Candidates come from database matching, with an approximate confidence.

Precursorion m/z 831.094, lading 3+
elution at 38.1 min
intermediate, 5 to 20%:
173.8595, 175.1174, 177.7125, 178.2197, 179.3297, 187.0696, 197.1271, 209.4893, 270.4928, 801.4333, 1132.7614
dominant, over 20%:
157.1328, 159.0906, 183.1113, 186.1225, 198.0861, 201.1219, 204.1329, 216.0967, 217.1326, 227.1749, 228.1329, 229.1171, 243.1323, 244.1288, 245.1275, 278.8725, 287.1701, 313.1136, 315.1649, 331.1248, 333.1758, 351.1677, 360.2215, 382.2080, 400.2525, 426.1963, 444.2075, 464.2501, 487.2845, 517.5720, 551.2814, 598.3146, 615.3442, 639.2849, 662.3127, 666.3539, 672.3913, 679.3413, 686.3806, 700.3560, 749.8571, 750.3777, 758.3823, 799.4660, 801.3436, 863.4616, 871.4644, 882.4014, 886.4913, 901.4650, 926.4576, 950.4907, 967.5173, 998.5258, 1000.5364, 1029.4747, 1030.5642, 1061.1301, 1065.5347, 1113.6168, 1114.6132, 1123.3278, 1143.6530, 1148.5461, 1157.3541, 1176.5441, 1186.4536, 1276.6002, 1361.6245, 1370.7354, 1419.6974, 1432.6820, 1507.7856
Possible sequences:
* LDSQIEDKKAWLNSLAQSLM[Oxidation]GK | 90%
Modifications: oxidation on M20; Monoisotopic mass: 2490.2788 Da; Matched intensity: 48%; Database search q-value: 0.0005; Measured neutral mass: 2490.260 Da; Order not fixed by the main ion series: L1-D2, S3-Q4, I5-N13, G21-K22
Peak assignments:
159.0906 → imm. W
186.1225 → y2-18
201.1219 → a2
204.1329 → y2
229.1171 → b2
287.1701 → y3-64
313.1136 → int DSQ-18
315.1649 → int LNS
331.1248 → int DSQ
351.1677 → y3
400.2525 → y4-64
426.1963 → b4-18
444.2075 → b4
464.2501 → y4
487.2845 → y5-64
551.2814 → y5
615.3442 → y6-64
662.3127 → y6-17
679.3413 → y6
686.3806 → y7-64
750.3777 → y7
799.4660 → y8-64
863.4616 → y8
871.4644 → b15^2+
886.4913 → y9-64
950.4907 → y9
1000.5364 → y10-64
1113.6168 → y11-64
1114.6132 → y11-64 isotope
1370.7354 → y13-64

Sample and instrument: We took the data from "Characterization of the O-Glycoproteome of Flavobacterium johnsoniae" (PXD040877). Sampled organism(s): Flavobacterium johnsoniae UW101. The digest was prepared with trypsin. Acquisition instrument: Orbitrap Fusion Lumos.